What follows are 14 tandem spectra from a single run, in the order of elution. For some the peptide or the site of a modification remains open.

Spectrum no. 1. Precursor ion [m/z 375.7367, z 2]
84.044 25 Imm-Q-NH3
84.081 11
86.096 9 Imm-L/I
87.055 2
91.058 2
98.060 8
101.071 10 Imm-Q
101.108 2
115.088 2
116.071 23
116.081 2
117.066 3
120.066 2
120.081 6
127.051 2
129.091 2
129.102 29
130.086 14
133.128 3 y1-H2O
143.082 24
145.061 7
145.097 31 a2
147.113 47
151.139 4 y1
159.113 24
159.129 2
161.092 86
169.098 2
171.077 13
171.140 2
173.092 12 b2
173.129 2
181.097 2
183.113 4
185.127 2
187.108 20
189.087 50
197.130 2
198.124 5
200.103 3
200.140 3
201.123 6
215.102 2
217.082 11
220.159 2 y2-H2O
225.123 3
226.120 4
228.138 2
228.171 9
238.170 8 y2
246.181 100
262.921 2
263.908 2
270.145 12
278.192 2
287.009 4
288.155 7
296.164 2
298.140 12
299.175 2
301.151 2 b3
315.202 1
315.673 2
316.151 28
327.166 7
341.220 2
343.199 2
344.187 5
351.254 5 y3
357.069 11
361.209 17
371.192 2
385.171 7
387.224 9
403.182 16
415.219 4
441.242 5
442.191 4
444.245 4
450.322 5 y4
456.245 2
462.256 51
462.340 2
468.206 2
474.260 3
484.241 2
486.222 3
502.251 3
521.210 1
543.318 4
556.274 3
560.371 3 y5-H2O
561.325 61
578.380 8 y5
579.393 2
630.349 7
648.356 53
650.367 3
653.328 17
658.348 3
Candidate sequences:
1. TAQVLSK(+4.03) - favoured

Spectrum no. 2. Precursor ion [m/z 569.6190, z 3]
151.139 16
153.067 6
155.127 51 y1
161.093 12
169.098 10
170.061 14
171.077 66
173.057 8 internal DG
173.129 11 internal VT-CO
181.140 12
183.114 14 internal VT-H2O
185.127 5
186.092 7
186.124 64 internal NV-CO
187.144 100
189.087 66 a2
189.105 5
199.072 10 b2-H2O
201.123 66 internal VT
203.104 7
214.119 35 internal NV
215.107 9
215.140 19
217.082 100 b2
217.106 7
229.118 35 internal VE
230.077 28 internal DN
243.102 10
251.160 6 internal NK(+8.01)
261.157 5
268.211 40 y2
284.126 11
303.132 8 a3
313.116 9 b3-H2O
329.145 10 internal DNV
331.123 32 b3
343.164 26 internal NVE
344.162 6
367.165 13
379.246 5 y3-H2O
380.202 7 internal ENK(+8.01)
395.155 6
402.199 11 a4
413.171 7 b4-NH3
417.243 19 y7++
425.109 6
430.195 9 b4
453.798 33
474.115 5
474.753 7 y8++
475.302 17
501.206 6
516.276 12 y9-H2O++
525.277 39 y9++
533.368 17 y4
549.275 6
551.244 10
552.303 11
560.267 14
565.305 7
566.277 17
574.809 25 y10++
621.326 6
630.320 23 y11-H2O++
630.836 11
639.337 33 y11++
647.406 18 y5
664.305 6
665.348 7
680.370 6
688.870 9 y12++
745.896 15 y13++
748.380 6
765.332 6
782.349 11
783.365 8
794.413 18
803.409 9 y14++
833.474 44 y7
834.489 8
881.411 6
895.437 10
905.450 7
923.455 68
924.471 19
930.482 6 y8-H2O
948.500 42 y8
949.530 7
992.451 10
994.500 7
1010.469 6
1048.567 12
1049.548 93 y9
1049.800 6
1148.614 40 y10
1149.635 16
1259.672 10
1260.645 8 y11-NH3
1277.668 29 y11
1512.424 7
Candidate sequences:
1. TDNVEVTDGENK(+8.01)EIK(+8.01) - secure

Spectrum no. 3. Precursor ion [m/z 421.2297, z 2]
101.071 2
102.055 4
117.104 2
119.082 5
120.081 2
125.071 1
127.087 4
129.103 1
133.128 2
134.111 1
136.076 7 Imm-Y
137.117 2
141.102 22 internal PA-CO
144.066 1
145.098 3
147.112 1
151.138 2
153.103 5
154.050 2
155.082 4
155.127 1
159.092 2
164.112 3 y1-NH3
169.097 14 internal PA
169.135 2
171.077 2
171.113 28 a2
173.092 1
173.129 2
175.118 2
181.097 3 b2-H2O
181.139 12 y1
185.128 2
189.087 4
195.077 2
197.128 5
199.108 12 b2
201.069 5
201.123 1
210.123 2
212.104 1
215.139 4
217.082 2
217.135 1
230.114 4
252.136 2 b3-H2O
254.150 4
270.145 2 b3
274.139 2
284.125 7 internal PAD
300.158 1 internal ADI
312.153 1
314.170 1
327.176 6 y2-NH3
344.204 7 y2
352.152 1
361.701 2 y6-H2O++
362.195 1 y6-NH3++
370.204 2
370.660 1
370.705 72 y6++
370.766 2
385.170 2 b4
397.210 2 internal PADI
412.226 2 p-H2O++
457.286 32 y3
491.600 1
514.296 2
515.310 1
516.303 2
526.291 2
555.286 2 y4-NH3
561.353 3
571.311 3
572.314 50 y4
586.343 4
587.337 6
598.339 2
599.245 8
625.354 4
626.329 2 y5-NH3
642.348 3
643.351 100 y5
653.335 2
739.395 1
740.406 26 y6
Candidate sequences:
1. TPADIYR(+6.02) - secure

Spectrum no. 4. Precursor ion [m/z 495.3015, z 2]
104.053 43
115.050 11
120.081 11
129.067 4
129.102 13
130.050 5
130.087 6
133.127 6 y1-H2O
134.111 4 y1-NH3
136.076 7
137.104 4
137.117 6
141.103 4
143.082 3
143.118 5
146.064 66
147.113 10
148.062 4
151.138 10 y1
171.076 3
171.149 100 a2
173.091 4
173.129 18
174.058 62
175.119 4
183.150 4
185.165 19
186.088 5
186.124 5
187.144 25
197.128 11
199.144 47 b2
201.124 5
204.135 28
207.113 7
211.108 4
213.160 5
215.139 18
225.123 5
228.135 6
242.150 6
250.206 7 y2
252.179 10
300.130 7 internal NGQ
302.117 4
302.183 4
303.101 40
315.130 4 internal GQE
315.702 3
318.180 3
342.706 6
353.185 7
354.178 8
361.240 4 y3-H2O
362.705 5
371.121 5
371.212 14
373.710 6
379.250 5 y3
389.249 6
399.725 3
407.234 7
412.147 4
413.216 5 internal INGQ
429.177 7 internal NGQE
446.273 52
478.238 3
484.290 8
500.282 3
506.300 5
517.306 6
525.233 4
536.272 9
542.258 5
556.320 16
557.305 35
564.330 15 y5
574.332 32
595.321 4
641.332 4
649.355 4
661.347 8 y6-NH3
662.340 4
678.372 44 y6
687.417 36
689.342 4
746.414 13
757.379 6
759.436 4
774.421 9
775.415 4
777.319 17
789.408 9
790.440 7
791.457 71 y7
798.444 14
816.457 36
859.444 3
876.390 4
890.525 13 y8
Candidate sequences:
1. VVINGQEVK(+4.03) - secure

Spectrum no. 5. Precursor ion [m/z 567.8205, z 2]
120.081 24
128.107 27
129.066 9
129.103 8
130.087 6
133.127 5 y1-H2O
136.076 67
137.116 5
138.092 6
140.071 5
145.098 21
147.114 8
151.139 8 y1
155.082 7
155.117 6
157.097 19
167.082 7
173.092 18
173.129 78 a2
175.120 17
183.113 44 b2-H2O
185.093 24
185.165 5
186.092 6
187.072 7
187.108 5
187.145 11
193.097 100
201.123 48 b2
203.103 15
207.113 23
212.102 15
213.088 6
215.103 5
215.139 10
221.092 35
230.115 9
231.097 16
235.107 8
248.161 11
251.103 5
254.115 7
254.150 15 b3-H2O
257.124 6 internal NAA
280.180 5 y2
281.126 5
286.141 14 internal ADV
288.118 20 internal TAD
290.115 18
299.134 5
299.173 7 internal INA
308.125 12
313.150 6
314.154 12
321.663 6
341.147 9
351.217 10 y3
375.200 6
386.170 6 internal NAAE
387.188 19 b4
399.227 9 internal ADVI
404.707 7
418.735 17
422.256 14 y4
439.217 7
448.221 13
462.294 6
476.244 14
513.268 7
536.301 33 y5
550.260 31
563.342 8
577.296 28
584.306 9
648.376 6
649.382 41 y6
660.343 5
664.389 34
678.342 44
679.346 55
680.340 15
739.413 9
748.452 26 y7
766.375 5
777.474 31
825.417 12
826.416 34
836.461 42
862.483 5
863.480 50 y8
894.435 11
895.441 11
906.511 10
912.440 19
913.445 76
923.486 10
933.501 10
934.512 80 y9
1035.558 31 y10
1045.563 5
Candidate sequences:
1. VTADVINAAEK(+4.03) - secure

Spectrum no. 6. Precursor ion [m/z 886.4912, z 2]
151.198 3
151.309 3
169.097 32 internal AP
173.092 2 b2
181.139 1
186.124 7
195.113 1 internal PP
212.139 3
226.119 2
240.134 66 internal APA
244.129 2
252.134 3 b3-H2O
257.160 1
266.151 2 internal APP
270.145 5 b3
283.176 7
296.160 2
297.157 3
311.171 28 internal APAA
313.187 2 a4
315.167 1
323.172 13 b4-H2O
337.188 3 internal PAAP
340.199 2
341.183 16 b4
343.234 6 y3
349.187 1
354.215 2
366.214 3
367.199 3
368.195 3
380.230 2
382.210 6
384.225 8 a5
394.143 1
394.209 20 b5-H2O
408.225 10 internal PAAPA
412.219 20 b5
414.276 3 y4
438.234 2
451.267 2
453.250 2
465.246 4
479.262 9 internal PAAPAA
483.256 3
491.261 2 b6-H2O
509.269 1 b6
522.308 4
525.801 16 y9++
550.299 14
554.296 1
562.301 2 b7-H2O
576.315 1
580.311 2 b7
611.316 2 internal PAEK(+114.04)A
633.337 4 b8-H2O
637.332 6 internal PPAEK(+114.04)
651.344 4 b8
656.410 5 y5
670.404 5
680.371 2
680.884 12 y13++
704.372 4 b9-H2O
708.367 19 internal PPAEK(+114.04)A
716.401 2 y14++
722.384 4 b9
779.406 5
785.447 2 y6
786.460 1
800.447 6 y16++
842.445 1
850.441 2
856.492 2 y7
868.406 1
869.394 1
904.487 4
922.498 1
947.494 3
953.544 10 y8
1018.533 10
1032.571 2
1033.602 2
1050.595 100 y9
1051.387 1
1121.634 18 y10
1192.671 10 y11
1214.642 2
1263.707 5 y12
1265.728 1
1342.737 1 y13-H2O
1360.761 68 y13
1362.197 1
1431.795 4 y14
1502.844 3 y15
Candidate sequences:
1. TAPAAPAAAPPAEK(+114.04)APVK - secure

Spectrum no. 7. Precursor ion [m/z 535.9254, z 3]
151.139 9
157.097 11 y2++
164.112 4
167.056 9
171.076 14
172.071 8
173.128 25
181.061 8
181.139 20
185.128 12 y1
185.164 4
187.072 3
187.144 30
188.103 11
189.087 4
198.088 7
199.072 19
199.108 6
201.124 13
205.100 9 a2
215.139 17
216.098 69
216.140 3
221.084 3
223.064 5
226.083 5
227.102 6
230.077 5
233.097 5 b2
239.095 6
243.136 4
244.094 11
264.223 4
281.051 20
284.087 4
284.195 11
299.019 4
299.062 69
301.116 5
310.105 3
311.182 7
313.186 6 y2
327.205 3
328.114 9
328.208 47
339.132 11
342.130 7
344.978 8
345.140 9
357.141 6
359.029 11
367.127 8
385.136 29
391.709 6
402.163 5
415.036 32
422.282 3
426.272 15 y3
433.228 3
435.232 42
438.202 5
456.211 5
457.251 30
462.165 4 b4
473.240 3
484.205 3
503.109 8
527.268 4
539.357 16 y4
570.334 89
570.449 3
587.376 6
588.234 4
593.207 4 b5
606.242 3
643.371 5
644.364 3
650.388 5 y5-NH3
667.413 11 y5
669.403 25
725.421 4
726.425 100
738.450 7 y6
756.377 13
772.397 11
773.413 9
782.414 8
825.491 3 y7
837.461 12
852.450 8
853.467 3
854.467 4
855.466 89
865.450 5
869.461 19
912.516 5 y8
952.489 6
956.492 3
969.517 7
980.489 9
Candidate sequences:
1. TMDNMTSSAQIIQR(+10.01) - probable

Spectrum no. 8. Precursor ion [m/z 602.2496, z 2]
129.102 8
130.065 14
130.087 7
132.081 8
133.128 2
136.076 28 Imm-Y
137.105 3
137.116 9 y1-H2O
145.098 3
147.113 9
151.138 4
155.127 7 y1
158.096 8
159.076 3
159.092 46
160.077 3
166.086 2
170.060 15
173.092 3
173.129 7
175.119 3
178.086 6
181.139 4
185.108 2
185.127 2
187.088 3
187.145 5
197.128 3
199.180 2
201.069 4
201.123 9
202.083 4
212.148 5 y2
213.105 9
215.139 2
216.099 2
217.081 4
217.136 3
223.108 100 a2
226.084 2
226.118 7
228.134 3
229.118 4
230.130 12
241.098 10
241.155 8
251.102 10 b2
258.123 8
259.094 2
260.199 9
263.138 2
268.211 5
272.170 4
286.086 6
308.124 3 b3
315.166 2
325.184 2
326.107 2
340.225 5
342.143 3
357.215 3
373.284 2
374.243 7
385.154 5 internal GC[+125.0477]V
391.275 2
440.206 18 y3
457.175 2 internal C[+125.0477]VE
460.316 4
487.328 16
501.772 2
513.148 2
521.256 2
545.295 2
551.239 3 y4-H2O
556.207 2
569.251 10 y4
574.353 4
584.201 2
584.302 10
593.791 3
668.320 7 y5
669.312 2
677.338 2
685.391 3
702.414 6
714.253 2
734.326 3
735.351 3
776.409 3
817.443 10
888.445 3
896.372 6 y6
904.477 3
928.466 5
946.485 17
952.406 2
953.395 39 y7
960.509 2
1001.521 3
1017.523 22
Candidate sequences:
1. SYGC[+125.0477]VEC[+125.0477]GK[+8.0142] - probable

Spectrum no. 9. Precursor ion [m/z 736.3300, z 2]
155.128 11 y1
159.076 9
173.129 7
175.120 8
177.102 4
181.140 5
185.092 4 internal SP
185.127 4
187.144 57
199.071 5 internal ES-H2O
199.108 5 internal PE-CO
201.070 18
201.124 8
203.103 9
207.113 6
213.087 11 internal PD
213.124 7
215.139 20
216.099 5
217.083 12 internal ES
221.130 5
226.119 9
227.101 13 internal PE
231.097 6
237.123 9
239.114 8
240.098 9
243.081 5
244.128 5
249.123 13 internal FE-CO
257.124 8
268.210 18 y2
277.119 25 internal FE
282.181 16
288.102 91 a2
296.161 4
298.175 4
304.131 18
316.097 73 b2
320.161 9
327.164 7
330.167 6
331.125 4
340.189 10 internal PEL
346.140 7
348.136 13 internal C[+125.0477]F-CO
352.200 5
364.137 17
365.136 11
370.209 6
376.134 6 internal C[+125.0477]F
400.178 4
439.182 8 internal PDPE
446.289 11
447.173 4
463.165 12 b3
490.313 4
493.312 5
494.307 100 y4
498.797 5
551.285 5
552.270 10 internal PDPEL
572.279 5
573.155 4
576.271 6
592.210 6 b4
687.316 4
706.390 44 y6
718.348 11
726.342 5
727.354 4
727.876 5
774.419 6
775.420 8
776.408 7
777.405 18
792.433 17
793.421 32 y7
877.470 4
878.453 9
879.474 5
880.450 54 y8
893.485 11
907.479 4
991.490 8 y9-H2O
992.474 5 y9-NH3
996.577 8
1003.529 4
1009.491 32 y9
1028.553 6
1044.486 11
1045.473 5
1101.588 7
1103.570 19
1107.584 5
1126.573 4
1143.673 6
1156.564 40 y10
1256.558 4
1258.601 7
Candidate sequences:
1. SC[+125.0477]FESSPDPELK[+8.0142] - probable

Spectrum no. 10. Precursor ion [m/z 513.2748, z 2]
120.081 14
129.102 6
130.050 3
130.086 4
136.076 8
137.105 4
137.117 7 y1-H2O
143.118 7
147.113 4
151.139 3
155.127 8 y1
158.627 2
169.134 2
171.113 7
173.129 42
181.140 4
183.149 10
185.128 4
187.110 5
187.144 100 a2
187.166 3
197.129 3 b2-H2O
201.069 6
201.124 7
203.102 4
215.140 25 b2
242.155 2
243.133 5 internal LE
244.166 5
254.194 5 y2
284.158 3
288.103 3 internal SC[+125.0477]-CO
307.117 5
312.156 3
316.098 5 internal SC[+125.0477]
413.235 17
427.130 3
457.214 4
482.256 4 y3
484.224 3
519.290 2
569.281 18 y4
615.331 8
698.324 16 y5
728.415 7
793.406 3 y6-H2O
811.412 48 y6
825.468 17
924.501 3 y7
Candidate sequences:
1. TLLESC[+125.0477]VK[+8.0142] - probable

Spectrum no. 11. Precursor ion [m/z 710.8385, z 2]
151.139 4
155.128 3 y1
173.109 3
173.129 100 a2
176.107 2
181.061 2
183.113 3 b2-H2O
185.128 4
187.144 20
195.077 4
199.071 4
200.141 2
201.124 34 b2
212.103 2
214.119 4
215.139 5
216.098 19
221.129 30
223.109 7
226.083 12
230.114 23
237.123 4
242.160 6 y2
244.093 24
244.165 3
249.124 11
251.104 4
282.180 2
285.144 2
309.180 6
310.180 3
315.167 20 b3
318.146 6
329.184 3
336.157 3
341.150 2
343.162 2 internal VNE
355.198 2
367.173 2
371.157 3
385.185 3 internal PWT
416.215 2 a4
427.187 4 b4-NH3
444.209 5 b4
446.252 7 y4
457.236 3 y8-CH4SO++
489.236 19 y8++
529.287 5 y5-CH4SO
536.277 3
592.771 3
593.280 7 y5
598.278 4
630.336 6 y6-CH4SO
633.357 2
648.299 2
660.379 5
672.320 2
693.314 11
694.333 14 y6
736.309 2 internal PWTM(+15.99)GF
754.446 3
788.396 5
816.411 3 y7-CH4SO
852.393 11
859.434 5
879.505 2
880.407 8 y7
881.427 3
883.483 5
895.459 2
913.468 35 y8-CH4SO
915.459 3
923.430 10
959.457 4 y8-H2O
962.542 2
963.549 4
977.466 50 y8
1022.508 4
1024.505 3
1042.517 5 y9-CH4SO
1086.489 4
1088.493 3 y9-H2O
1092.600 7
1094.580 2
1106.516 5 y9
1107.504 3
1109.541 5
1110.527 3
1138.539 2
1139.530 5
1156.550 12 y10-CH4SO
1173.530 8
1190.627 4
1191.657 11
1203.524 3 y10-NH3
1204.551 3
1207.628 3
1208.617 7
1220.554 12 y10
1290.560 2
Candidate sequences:
1. TVNEPWTM(+15.99)GFSK(+8.01) - secure

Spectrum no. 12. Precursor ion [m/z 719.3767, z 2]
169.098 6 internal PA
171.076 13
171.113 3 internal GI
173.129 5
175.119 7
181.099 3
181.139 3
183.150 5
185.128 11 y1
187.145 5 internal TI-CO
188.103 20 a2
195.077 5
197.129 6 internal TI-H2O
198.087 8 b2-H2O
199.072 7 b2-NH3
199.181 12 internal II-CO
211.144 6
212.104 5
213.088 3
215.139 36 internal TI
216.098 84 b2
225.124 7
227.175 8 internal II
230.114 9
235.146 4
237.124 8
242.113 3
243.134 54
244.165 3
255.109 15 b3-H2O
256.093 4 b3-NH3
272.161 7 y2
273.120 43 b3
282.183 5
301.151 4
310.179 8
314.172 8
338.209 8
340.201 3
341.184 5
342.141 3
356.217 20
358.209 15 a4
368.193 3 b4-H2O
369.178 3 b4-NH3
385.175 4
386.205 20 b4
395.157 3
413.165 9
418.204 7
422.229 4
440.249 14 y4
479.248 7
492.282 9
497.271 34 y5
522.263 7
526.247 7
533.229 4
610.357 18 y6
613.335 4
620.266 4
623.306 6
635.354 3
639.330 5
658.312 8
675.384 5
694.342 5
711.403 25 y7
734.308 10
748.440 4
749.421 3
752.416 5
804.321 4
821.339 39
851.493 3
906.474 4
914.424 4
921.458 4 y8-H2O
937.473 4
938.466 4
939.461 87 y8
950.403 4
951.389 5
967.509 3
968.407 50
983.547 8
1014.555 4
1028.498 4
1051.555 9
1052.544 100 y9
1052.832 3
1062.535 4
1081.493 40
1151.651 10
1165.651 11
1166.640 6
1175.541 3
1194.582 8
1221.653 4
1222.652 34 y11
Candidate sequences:
1. NTGIIC[+125.0477]TIGPASR[+10.0083] - probable

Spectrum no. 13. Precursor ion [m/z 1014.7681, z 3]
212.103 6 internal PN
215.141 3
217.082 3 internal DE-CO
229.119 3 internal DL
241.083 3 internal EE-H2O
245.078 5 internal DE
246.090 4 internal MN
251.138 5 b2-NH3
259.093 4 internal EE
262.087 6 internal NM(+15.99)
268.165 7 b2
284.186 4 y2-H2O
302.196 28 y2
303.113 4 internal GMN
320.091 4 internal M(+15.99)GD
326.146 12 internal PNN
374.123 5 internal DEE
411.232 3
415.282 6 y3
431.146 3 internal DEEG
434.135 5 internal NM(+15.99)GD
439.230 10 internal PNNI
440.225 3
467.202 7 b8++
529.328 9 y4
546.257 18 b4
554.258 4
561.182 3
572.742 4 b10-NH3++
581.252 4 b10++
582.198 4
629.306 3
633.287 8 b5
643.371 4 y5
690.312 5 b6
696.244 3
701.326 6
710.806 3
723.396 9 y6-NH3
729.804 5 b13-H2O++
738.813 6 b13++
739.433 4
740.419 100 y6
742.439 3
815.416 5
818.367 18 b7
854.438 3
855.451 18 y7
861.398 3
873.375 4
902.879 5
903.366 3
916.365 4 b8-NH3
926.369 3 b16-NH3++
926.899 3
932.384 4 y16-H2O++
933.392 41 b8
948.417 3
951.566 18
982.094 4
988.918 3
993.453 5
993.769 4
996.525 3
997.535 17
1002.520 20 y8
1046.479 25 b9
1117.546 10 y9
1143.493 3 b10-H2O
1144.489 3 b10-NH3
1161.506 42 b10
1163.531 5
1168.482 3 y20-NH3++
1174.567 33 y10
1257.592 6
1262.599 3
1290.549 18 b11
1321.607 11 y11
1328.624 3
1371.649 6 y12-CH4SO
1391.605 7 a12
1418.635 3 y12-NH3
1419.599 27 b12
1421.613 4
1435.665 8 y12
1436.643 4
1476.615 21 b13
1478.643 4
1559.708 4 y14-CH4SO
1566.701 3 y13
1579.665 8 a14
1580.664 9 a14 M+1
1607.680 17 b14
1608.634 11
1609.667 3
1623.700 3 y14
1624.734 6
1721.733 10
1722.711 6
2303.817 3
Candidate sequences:
1. TR(+10.01)YDSGQDLDEEGMNM(+15.99)GDFDPNNIFK(+8.01) - secure

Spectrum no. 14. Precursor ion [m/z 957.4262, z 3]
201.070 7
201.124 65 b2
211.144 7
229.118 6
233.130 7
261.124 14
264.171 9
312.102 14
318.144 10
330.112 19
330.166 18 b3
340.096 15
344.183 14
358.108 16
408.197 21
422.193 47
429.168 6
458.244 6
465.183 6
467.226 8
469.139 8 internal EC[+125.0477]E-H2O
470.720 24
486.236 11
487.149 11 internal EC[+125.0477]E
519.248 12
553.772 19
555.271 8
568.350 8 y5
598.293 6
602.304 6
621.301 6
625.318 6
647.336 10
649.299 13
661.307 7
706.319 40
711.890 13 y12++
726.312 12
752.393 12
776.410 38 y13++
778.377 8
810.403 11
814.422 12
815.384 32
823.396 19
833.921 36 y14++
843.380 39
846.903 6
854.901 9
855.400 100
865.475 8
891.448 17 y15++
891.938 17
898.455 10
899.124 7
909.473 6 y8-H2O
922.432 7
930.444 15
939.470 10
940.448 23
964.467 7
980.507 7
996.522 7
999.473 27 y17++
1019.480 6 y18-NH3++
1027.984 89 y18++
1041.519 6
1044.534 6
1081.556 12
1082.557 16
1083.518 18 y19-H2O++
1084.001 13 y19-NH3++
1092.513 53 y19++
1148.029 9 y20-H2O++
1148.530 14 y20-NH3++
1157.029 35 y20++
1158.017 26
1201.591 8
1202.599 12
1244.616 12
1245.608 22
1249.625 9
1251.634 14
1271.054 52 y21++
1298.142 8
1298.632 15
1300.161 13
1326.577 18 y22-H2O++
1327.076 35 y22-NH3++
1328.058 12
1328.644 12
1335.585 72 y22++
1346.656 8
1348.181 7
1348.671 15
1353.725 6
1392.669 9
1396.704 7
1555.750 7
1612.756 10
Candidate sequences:
1. TVEC[+125.0477]EEGSEDDESLR[+10.0083]EMVELAAQR[+10.0083] - probable

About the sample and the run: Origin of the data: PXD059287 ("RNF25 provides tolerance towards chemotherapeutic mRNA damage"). The sample was sourced from Homo sapiens. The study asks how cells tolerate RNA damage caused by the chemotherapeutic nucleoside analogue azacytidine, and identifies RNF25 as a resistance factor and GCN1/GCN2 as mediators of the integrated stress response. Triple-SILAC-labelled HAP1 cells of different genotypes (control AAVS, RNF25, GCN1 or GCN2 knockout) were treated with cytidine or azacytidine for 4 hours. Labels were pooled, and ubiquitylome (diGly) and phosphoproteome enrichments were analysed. Proteins were proteolysed with trypsin. How were the spectra acquired? On Q Exactive Plus, using HCD.